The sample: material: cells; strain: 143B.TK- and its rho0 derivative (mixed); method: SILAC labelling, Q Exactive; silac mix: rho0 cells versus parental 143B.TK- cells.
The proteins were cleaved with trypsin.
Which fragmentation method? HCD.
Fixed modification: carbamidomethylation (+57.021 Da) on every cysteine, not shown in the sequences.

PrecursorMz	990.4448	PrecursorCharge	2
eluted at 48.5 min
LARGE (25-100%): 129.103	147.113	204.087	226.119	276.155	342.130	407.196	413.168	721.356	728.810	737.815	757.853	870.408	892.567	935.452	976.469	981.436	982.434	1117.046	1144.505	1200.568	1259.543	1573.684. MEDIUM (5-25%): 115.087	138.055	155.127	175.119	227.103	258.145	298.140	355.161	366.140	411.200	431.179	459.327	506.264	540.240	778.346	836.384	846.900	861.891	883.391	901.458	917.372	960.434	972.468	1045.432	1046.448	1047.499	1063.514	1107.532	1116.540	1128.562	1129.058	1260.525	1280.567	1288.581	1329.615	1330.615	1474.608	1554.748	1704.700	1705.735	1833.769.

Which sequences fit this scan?
(pyro)-QEPQGQEHQVDNTVMEK - 99%

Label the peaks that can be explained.
147.113 y1, 276.155 y2, 407.196 y3, 506.264 y4, 721.356 y6, 836.384 y7, 935.452 y8, 1063.514 y9, 1200.568 y10, 1329.615 y11, 757.853 y13²⁺, 870.408 y15²⁺, 917.372 b8, 1045.432 b9, 1144.505 b10, 1259.543 b11, 1474.608 b13, 737.815 b13²⁺, 1573.684 b14, 1833.769 b16, 129.103 y1-H2O, 258.145 y2-H2O, 861.891 y15-NH3²⁺, 728.810 b13-H2O²⁺, 778.346 b14-H2O²⁺, 981.436 precursor-H2O²⁺, 226.119 int(PQ), 227.103 int(EP), 355.161 int(EPQ), 411.200 int(PQGQ), 540.240 int(PQGQE)